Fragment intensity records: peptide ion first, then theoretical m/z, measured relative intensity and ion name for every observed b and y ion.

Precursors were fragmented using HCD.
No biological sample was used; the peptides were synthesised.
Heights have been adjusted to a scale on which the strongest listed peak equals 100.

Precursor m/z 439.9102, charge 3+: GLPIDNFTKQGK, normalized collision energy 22
171.113;9.8 = b2
469.241;4.9 = y8++
525.783;8.2 = y9++
574.309;100.0 = y10++
937.474;3.3 = y8

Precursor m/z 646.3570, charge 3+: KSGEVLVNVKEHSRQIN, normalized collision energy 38
133.061;41.9 = y1
216.134;19.4 = b2
377.701;16.1 = y6++
501.267;22.6 = b5
530.305;12.9 = y4
555.804;16.1 = y9++
612.826;22.6 = y10++
614.351;29.0 = b6
617.337;64.5 = y5
662.360;16.1 = y11++
713.419;29.0 = b7
718.902;22.6 = y12++
754.395;100.0 = y6
768.436;29.0 = y13++
782.434;16.1 = b14++
827.462;32.2 = b8
861.468;22.6 = y15++
883.438;100.0 = y7
904.984;45.2 = y16++
1011.533;77.4 = y8
1110.601;22.6 = y9
1224.644;51.6 = y10
1323.713;41.9 = y11
1436.797;19.4 = y12

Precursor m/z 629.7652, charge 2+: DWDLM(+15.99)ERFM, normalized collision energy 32
150.058;8.1 = y1
297.127;14.1 = y2
302.114;40.4 = b2
417.140;35.4 = b3
421.699;3.0 = y6++
453.228;14.1 = y3
530.225;3.0 = b4
582.270;25.2 = y4
729.306;41.4 = y5
842.390;36.4 = y6
957.417;100.0 = y7
962.404;7.1 = b7

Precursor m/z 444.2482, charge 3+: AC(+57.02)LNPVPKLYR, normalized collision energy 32
175.119;8.0 = y1
232.075;26.0 = b2
338.182;3.0 = y2
338.711;26.0 = y5++
345.159;4.0 = b3
388.245;2.0 = y6++
436.771;21.0 = y7++
451.266;8.0 = y3
459.202;14.0 = b4
493.793;14.0 = y8++
550.335;6.0 = y9++
556.255;4.0 = b5
579.361;5.0 = y4
630.350;4.0 = y10++
676.414;100.0 = y5
775.482;3.0 = y6
872.535;29.0 = y7
986.578;5.0 = y8

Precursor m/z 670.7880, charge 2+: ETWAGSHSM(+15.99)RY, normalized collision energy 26
182.081;6.0 = y1
231.098;12.0 = b2
338.182;8.4 = y2
417.177;22.9 = b3
427.185;13.3 = y7++
462.703;27.7 = y8++
485.218;8.4 = y3
488.214;8.4 = b4
555.743;100.0 = y9++
572.250;24.1 = y4
580.251;16.9 = b10++
606.267;30.1 = y10++
632.267;3.6 = b6
709.309;25.3 = y5
769.326;10.8 = b7
796.341;22.9 = y6
853.362;84.3 = y7
856.358;3.6 = b8
924.399;59.0 = y8
1110.479;16.9 = y9

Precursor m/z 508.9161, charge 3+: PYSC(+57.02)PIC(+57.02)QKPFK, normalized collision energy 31
147.113;22.0 = y1
261.123;17.0 = b2
294.181;8.0 = y2
348.155;10.0 = b3
391.234;30.0 = y3
404.213;8.0 = y6++
508.186;36.0 = b4
509.281;100.0 = y8++
589.296;26.0 = y9++
605.239;14.0 = b5
632.812;26.0 = y10++
647.388;9.0 = y5
714.344;26.0 = y11++
718.323;7.0 = b6
807.418;61.0 = y6
920.502;15.0 = y7
1017.555;45.0 = y8

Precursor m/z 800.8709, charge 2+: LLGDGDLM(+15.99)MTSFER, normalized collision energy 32
175.119;31.4 = y1
227.175;54.3 = b2
284.197;11.4 = b3
304.162;12.9 = y2
399.224;11.4 = b4
451.230;15.7 = y3
459.196;4.3 = y7++
515.738;5.7 = y8++
538.262;51.4 = y4
571.272;11.4 = b6
639.310;68.6 = y5
684.356;2.9 = b7
687.787;5.7 = y12++
744.329;14.3 = y13++
770.350;97.1 = y6
917.386;70.0 = y7
1030.470;40.0 = y8
1063.480;1.4 = b10
1145.497;14.3 = y9
1202.518;38.6 = y10
1317.545;15.7 = y11
1374.566;100.0 = y12
1487.651;5.7 = y13

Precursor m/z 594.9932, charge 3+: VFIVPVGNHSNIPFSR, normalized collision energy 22
247.144;27.0 = b2
360.228;23.0 = b3
459.297;8.0 = b4
506.272;3.0 = y4
564.781;2.0 = y10++
614.315;1.0 = y11++
662.841;100.0 = y12++
712.376;33.0 = y13++
768.918;52.0 = y14++
820.431;1.0 = y7
842.452;6.0 = y15++

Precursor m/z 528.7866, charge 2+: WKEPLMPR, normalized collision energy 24
272.172;6.9 = y2
315.182;27.8 = b2
403.212;2.8 = y3
435.747;15.3 = y7++
444.224;37.5 = b3
516.296;1.4 = y4
613.349;91.7 = y5
742.392;100.0 = y6
785.401;1.4 = b6
870.487;8.3 = y7